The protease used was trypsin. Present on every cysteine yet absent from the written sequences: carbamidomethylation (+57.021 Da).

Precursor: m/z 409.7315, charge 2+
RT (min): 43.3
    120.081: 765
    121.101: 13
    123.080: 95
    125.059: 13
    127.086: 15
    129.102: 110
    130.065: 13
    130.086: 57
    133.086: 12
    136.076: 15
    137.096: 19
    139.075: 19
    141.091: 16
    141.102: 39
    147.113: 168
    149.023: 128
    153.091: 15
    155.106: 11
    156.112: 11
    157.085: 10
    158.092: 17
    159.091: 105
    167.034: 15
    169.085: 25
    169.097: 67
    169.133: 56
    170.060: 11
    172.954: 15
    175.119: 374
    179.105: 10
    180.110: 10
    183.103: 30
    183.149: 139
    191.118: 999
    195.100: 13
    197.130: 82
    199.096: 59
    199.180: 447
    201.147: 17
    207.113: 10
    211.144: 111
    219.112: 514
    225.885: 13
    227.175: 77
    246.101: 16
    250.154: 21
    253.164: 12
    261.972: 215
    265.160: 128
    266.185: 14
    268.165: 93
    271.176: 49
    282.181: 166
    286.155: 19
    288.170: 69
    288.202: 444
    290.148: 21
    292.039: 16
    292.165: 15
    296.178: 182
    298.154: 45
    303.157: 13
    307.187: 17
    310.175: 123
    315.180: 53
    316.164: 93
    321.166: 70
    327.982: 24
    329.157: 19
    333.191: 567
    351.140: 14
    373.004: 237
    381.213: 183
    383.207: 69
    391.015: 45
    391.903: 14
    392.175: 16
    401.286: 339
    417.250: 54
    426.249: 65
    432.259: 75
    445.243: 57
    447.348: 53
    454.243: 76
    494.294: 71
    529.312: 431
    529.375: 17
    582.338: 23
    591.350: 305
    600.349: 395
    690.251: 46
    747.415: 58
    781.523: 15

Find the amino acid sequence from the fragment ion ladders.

Precursor m/z 409.7315 at 2+ works out to 817.448 Da neutral mass.

y series, read from the C-terminus, starting from water plus a proton (19.018):
y1 147.113: +128.095 = K
y2 333.191: +186.078 = W
y3 432.259: +99.068 = V
y4 529.312: +97.053 = P
y5 600.349: +71.037 = A
y6 747.415: +147.066 = F
From the last y ion to the intact peptide (MH+): 71.04 = A

b ladder (N-terminus first), start = proton (1.007):
b2 219.112: +218.105 = a mass that would fit A + F
b3 290.148: +71.036 = A

It matches AFAPVWK, which is 817.449 Da by calculation.

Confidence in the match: confident
Annotated peaks:
191.118,a(2)
120.081,imm. F
333.191,y(2)
219.112,b(2)
529.312,y(4)
600.349,y(5)
147.113,y(1)
265.160,y(4) 2+
129.102,y(1)-H2O
159.091,imm. W
316.164,y(2)-NH3
268.165,int. APV
197.130,int. PV
454.243,int. APVW
432.259,y(3)
383.207,int. PVW
169.097,int. AP
747.415,y(6)
130.086,y(1)-NH3
169.133,int. PV-CO
315.180,y(2)-H2O
141.102,int. AP-CO
290.148,b(3)
286.155,int. VW
292.165,y(5)-NH3 2+